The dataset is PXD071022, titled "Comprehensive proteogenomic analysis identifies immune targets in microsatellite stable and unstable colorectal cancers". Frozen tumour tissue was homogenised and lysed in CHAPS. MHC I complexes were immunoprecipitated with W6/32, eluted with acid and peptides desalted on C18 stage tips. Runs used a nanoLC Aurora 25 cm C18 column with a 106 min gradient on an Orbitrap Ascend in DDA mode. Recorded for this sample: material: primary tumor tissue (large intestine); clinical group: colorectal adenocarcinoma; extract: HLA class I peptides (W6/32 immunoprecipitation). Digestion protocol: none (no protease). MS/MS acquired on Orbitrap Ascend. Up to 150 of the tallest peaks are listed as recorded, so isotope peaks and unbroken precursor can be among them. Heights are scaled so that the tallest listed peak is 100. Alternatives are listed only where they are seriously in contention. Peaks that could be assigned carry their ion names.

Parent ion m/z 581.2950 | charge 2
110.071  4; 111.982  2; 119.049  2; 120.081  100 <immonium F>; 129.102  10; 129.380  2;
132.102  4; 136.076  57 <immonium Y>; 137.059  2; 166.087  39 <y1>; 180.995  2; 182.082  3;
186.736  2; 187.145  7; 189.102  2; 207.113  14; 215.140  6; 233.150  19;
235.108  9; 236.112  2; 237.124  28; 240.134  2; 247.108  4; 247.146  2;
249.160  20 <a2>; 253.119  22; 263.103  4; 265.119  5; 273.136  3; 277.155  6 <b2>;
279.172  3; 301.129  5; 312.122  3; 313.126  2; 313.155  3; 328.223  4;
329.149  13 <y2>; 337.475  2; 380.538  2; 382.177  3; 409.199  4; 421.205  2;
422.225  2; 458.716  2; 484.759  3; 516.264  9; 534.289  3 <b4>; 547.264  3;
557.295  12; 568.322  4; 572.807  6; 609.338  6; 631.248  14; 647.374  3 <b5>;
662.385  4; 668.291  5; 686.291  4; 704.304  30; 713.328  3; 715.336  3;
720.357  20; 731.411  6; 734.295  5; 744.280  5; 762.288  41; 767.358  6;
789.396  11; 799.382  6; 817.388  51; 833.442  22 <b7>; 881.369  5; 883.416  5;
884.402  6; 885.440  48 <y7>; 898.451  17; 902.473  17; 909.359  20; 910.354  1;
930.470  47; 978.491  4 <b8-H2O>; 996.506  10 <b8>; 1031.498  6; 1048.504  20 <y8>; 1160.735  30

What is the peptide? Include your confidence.
LYKELGEYF
Match confidence: confident, 99%

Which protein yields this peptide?
Protein diaphanous homolog 1 (DIAPH1, O60610), residues 1114 to 1122.

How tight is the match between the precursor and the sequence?
The error is +0.1 ppm relative to the theoretical m/z of 581.2950.

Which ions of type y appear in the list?
y1, y2, y7 and y8.

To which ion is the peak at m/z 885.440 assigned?
The ion at m/z 885.440 is y7, corresponding to the last 7 residues (KELGEYF), charge 1+.